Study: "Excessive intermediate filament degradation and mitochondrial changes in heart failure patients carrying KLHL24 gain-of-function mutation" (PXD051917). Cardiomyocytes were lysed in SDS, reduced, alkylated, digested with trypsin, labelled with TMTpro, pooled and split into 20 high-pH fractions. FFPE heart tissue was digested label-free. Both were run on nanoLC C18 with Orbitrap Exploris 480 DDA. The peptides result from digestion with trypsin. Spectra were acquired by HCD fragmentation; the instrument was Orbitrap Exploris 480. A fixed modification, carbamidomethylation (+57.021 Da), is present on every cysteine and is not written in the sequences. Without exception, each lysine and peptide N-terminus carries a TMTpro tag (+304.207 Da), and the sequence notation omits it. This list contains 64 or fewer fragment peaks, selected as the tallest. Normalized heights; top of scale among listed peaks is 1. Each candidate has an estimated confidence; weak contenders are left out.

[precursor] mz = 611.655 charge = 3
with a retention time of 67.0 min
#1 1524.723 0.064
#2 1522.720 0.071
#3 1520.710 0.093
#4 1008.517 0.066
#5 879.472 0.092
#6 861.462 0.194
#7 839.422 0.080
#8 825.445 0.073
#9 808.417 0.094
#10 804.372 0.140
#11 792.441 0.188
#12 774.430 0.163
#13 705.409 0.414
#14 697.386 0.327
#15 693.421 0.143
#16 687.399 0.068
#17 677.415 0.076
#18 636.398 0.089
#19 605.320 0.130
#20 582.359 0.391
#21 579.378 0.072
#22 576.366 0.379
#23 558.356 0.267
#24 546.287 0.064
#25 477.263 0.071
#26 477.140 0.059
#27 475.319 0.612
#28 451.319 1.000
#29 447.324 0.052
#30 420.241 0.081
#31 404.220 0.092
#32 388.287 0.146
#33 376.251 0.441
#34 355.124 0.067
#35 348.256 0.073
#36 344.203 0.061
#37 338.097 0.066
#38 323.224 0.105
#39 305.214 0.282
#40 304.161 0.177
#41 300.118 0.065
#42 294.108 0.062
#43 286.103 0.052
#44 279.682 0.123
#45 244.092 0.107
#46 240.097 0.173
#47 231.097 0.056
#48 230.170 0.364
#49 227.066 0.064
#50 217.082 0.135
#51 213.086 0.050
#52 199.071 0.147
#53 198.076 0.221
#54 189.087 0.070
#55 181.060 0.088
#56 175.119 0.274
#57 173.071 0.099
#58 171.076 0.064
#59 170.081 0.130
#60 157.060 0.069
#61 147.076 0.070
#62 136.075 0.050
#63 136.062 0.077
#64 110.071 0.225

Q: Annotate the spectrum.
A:
internal ES-28	189.087
internal ES-18	199.071
internal TE-18	213.086
internal ES	217.082
internal TE	231.097
internal QD	244.092
whole tag	305.214
a1	348.256
b1	376.251
y4-18(2+)	404.220
a2	447.324
y1	451.319
b2	475.319
b3-18	558.356
b3	576.366
y2	582.359
a4	677.415
b4-18	687.399
y3	697.386
b4	705.409
b5-18	774.430
b5	792.441
y4-17	808.417
y4	825.445
b6-18	861.462
b6	879.472
b7	1008.517

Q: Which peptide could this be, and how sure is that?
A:
1. AVTESSEQDMK (0.99)